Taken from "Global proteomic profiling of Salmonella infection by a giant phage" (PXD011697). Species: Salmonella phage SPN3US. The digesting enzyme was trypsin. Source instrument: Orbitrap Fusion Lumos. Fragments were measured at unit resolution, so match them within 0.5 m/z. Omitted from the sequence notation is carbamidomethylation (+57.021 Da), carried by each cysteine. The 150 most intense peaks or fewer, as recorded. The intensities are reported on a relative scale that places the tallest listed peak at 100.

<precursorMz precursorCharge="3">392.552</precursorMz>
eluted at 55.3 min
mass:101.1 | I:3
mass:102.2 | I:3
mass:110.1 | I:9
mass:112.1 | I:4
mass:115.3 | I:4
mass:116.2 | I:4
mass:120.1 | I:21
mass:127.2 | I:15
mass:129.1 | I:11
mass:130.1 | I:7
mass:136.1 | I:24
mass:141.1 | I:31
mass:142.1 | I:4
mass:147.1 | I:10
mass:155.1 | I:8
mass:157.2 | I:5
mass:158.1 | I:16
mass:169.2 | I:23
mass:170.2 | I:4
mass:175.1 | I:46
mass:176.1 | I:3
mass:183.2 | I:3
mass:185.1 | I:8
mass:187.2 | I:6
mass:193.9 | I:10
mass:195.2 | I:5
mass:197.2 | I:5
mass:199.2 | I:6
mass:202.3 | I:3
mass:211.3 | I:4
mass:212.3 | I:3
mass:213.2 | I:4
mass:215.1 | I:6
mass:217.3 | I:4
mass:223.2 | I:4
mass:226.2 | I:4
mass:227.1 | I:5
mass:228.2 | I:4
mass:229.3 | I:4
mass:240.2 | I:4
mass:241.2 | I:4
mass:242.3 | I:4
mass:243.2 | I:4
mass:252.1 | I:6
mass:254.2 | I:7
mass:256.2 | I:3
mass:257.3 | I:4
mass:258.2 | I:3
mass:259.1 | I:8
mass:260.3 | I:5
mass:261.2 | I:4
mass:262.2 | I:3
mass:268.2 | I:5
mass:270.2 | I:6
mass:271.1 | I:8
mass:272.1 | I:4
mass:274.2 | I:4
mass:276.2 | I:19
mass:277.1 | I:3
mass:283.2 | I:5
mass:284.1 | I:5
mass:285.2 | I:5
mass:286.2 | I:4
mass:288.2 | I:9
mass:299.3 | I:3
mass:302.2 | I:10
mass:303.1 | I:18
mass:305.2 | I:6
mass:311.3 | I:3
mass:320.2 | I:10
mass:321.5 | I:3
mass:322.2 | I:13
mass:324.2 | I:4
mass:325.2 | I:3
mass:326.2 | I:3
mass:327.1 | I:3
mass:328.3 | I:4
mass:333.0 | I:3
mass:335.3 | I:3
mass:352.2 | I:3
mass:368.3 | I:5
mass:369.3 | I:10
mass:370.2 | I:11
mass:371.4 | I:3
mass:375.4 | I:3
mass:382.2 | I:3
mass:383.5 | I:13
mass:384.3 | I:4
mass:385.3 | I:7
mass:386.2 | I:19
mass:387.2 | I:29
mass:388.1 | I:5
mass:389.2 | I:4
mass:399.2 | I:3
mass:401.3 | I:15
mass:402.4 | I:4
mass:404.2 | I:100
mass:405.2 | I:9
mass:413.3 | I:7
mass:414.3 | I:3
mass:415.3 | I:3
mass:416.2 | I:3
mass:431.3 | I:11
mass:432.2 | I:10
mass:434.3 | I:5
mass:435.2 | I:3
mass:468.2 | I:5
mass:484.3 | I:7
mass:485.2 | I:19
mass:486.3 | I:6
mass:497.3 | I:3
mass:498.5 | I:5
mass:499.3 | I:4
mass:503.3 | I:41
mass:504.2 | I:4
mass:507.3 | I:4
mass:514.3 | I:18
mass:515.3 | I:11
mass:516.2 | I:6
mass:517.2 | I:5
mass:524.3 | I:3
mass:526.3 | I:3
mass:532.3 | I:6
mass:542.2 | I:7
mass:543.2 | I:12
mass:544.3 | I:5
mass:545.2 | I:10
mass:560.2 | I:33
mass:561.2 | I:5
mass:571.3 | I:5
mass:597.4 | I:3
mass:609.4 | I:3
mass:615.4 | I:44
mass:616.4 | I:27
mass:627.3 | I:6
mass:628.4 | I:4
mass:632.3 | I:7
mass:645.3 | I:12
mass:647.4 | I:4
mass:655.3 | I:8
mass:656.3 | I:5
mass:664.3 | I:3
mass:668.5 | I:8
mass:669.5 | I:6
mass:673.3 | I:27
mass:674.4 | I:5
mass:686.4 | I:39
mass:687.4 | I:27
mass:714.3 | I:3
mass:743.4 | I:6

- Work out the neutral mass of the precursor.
  Take the m/z, subtract 1.00728, multiply what remains by 3, and you get 1174.634 Da.

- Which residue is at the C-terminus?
  Arginine, R.

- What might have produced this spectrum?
  [Delta:H(2)C(2)]-KFEELVQTR
Estimated probability: 90%

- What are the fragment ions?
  {"404.2": "y3", "175.1": "y1", "503.3": "y4", "560.2": "b4", "673.3": "b5", "120.1": "imm F", "386.2": "y3-H2O", "276.2": "y2", "158.1": "y1-NH3", "127.2": "a1", "431.3": "b3", "302.2": "b2", "405.2": "y3 isotope", "259.1": "y2-NH3", "155.1": "b1", "561.2": "b4 isotope", "674.4": "b5 isotope", "504.2": "y4 isotope"}

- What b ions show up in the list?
  b1, b2, b3, b4 and b5.